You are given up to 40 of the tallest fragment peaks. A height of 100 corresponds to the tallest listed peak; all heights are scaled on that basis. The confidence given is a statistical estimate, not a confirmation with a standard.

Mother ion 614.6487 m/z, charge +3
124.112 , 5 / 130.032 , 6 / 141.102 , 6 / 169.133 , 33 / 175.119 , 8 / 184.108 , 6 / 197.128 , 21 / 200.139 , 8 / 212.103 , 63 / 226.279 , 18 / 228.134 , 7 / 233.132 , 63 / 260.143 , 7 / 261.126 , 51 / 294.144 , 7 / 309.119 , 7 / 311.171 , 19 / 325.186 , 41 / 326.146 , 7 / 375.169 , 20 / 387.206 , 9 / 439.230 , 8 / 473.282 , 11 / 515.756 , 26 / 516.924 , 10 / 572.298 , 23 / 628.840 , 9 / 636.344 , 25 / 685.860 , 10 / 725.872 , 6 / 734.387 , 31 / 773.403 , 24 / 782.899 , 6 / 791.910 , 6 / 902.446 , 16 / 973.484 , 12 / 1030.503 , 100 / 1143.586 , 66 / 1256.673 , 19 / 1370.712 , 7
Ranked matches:
#1 M[+15.9949]LNPNIIGAEHYNIAR, 99%
Chemical formula: C80H128N24O24S; Calculated monoisotopic mass: 1840.9254 Da; Precursor error: -0.6 ppm; Intensity explained: 87%; Bonds covered: 12 of 15; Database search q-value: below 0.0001; From protein: ATP synthase subunit beta, mitochondrial (ATP2, P38482); Position in protein: 386-401; Protein's organism: Chlamydomonas reinhardtii; Measured neutral mass: 1840.924 Da
Peak labels: 175.119 [y1], 473.282 [y4], 636.344 [y5], 773.403 [y6], 387.206 [y6++], 902.446 [y7], 973.484 [y8], 1030.503 [y9], 515.756 [y9++], 1143.586 [y10], 572.298 [y10++], 1256.673 [y11], 628.840 [y11++], 1370.712 [y12], 685.860 [y12++], 734.387 [y13++], 261.126 [b2], 375.169 [b3], 725.872 [y13-NH3++], 782.899 [y14-NH3++], 197.128 [b2-CH4SO], 311.171 [b3-CH4SO], 233.132 [a2], 184.108 [internal NP-CO], 200.139 [internal LN-CO], 212.103 [internal NP], 228.134 [internal LN], 325.186 [internal LNP], 326.146 [internal NPN], 439.230 [internal LNPN]

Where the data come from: Species in the dataset: Synechocystis sp. PCC 6803 and Chlamydomonas reinhardtii. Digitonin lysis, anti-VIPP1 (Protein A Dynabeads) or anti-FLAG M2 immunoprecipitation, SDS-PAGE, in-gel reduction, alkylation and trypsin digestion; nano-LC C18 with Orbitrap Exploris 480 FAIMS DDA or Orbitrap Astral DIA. Conditions of this sample: extract: co-immunoprecipitation eluate, in-gel trypsin digest. Digestion: trypsin. Ions fragmented via HCD.